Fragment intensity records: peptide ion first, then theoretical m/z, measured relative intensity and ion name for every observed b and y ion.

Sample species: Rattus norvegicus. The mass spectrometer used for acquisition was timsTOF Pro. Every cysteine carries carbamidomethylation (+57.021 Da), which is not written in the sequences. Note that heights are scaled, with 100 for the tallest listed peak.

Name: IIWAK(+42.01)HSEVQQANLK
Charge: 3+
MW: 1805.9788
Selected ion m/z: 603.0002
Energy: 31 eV
m/z,int,annotation
227.175,16,b2
374.240,24,y3
400.735,32,y7²⁺
413.255,29,b3
445.277,20,y4
484.292,32,b4
504.269,37,b8²⁺
573.336,27,y5
577.302,24,y10²⁺
662.354,32,y11²⁺
681.862,24,b11²⁺
697.873,30,y12²⁺
701.394,22,y6
717.380,18,b12²⁺
774.402,26,b13²⁺
790.913,100,y13²⁺
800.462,23,y7
847.455,35,y14²⁺
929.505,28,y8
1007.531,21,b8
1016.537,36,y9
1153.596,32,y10
END

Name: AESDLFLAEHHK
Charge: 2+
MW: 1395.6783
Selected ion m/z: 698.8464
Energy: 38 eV
m/z,int,annotation
288.119,97,b3
403.146,90,b4
516.230,61,b5
550.273,87,y4
621.310,99,y5
663.298,75,b6
734.394,43,y6
776.383,28,b7
881.463,100,y7
976.462,37,b9
994.547,97,y8
1109.574,40,y9
1196.606,47,y10
1250.580,40,b11
END

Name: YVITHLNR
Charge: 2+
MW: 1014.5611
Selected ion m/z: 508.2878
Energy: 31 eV
m/z,int,annotation
402.246,39,y3
539.305,76,y4
614.330,9,b5
640.353,100,y5
753.437,90,y6
841.457,20,b7
852.505,38,y7
END

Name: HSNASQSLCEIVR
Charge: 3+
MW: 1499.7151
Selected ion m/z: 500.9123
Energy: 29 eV
m/z,int,annotation
339.141,72,b3
410.178,72,b4
497.210,65,b5
516.314,94,y4
625.269,60,b6
676.345,100,y5
712.301,31,b7
789.429,42,y6
876.461,83,y7
END

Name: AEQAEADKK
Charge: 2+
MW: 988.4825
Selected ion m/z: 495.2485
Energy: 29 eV
m/z,int,annotation
201.087,65,b2
275.208,77,y2
329.146,45,b3
390.235,61,y3
400.183,25,b4
461.272,79,y4
529.225,37,b5
590.314,55,y5
661.352,100,y6
715.289,22,b7
789.410,86,y7
918.453,19,y8
END

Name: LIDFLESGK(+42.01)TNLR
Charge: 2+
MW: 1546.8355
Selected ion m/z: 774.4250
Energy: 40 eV
m/z,int,annotation
227.175,23,b2
288.203,25,y2
342.202,24,b3
402.246,40,y3
489.271,31,b4
503.294,26,y4
602.355,23,b5
673.399,30,y5
730.421,43,y6
731.397,25,b6
817.453,100,y7
818.429,20,b7
875.451,14,b8
946.495,61,y8
1045.556,14,b9
1059.579,30,y9
1206.648,8,y10
1321.675,15,y11
1373.731,15,b12
END

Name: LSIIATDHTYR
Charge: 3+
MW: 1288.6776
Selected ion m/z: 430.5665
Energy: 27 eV
m/z,int,annotation
288.648,34,y4²⁺
314.207,20,b3
338.182,32,y2
346.162,29,y5²⁺
396.685,33,y6²⁺
432.204,32,y7²⁺
439.230,59,y3
488.746,23,y8²⁺
545.288,32,y9²⁺
558.290,39,b10²⁺
576.289,54,y4
588.804,40,y10²⁺
691.316,29,y5
792.363,80,y6
863.401,100,y7
976.485,19,y8
END

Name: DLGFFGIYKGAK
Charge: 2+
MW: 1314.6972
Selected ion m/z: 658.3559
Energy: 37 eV
m/z,int,annotation
275.171,90,y3
286.140,62,b3
403.266,100,y4
679.414,55,y6
736.435,63,y7
883.504,49,y8
1030.572,32,y9
1087.594,48,y10
END

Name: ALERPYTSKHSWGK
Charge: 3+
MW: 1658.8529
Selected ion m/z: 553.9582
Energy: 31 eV
m/z,int,annotation
204.134,53,y2
314.171,24,b3
415.219,100,y7²⁺
416.222,47,b7²⁺
470.272,39,b4
477.246,43,y4
592.315,50,b10²⁺
614.305,75,y5
635.831,33,b11²⁺
673.852,37,y11²⁺
728.870,84,b12²⁺
730.388,27,b6
738.373,59,y12²⁺
742.399,44,y6
757.381,50,b13²⁺
794.915,50,y13²⁺
829.432,24,y7
831.436,42,b7
918.468,20,b8
1046.563,28,b9
1190.595,38,y10
1270.654,21,b11
END

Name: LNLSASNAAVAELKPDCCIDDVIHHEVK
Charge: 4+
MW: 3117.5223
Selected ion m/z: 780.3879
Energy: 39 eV
m/z,int,annotation
228.134,53,b2
341.218,43,b3
375.224,33,y3
428.250,36,b4
431.251,7,y7²⁺
546.278,54,y9²⁺
586.320,87,b6
649.342,44,y5
682.835,54,y11²⁺
700.362,9,b7
762.850,65,y12²⁺
842.437,69,b9
861.494,57,y7
868.890,58,y14²⁺
932.938,52,y15²⁺
1054.001,54,y17²⁺
1089.520,100,y18²⁺
1139.054,73,y19²⁺
1174.572,56,y20²⁺
END

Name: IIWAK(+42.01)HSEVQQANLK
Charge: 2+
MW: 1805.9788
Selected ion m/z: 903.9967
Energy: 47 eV
m/z,int,annotation
374.240,40,y3
413.255,75,b3
445.277,66,y4
484.292,58,b4
573.336,100,y5
654.397,34,b5
701.394,53,y6
791.456,63,b6
800.462,34,y7
878.488,55,b7
929.505,27,y8
1007.531,30,b8
1016.537,51,y9
1106.599,26,b9
1153.596,44,y10
1234.658,30,b10
1323.702,21,y11
1362.716,30,b11
1394.739,20,y12
1433.754,34,b12
1547.797,32,b13
END

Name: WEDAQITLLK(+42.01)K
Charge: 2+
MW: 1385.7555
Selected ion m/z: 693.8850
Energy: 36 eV
m/z,int,annotation
316.129,100,b2
317.218,61,y2
430.302,56,y3
431.156,63,b3
543.386,40,y4
644.434,72,y5
743.336,58,b6
757.518,64,y6
885.577,83,y7
956.614,67,y8
1070.552,9,b9
1071.641,53,y9
1200.683,82,y10
END

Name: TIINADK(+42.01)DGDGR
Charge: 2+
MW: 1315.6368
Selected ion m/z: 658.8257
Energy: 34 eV
m/z,int,annotation
215.139,82,b2
347.167,51,y3
404.189,49,y4
519.216,50,y5
689.321,48,y6
798.436,50,b7
804.348,100,y7
875.385,52,y8
989.428,38,y9
1085.511,47,b10
1102.512,57,y10
END

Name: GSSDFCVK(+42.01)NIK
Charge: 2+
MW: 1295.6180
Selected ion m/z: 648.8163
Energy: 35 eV
m/z,int,annotation
260.197,36,y2
347.120,31,b4
374.240,31,y3
494.188,39,b5
544.345,100,y4
643.414,85,y5
654.219,37,b6
753.287,18,b7
803.444,65,y6
923.393,15,b8
950.513,39,y7
1065.540,28,y8
1150.520,25,b10
1152.572,25,y9
END